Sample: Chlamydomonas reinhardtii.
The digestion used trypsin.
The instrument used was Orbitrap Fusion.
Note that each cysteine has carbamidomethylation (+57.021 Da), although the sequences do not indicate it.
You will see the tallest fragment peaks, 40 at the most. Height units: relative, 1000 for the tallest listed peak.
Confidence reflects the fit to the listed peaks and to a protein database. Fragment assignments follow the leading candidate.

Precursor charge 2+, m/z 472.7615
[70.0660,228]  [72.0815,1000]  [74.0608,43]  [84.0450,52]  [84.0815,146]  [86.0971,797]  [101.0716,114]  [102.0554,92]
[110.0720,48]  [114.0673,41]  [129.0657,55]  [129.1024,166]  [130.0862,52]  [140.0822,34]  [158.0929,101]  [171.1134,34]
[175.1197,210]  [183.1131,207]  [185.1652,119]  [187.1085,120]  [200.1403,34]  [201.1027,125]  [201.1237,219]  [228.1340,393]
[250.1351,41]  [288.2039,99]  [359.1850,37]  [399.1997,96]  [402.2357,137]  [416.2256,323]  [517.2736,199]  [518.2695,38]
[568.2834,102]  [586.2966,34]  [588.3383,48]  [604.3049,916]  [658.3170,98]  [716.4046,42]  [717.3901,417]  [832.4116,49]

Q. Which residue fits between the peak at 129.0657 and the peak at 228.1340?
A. The spacing of 99.0683 matches valine (V), whose residue mass is 99.0684.

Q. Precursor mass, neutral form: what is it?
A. 943.508 Da, the result of (m/z minus 1.00728) times 2.

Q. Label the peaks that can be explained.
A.
y1 +R 175.1197
y4 +PGS 416.2256
y5 +T 517.2736
y6 +S 604.3049
y7 +I 717.3901
b2 +AG 129.0657
b3 +V 228.1340
y1-NH3 158.0929
y4-NH3 399.1997
y5-H2O++ 250.1351
y6-H2O 586.2966
a2 101.0716
a3 200.1403
internal-IS-H2O 183.1131
internal-IS 201.1237
imm(P) 70.0660
imm(V) 72.0815
imm(T) 74.0608
imm(L/I) 86.0971

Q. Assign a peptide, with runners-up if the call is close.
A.
1) AGVISTPGSR (near certain)

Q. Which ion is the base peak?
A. That peak, m/z 72.0815, is imm(V): the immonium ion of valine.

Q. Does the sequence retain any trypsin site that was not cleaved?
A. None were missed.

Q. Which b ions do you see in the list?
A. b2 and b3.

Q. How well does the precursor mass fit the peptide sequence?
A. m/z calculated: 472.7616. Resulting error: -0.3 ppm.